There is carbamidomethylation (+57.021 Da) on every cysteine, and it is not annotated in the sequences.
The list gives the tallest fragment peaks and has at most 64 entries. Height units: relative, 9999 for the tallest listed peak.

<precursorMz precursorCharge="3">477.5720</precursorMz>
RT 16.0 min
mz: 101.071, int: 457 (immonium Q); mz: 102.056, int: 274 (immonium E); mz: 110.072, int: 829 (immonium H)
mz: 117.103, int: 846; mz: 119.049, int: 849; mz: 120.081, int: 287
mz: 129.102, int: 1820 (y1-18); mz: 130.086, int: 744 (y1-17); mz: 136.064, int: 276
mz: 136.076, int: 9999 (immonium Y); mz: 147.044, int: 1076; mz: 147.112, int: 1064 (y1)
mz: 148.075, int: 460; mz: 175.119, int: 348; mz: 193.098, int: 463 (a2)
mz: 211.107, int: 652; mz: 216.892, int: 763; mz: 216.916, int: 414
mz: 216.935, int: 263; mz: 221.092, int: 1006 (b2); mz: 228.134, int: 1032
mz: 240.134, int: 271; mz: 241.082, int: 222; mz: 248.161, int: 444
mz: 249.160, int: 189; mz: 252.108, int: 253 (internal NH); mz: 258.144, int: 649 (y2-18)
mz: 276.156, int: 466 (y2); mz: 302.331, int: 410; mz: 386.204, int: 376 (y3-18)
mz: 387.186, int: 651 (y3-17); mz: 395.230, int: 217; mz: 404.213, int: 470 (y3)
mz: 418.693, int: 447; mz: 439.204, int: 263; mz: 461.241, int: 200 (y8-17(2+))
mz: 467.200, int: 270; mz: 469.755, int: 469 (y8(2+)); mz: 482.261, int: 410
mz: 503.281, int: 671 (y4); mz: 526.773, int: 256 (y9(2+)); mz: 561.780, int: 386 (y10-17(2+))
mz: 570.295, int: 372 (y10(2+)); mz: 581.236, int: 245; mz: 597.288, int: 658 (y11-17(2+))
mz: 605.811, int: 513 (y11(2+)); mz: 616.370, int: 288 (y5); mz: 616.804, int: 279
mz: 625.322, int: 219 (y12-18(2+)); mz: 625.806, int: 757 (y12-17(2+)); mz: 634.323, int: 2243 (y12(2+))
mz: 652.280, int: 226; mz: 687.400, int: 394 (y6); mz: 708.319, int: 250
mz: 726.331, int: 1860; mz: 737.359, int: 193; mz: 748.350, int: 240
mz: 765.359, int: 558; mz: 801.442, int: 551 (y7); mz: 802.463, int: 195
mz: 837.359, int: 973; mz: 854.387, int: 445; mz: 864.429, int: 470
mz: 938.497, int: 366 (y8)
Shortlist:
#1 YGASNHNALVQEK, probability 99%
Modified residues: none
Calculated mass: 1429.6950 Da
Precursor mass error: -0.6 ppm
Explained intensity: 63%
Neutral mass: 1429.694 Da
Stretches of unproven order: none
Apparently also in the isolation window: VQEDSFTK, charge 2, m/z 477.23; its peaks: 228.134: b2; 248.161: y2; 395.230: y3; 482.261: y4; 726.331: y6; 854.387: y7

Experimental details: Sample origin: Giardia duodenalis assemblage B. Recorded for this sample: strain: WBC6; material: trophozoites; genotype: wild type (untransfected); medium: modified TYI-S-33. Digested with trypsin. Mass spectrometer Q Exactive HF, fragmentation HCD.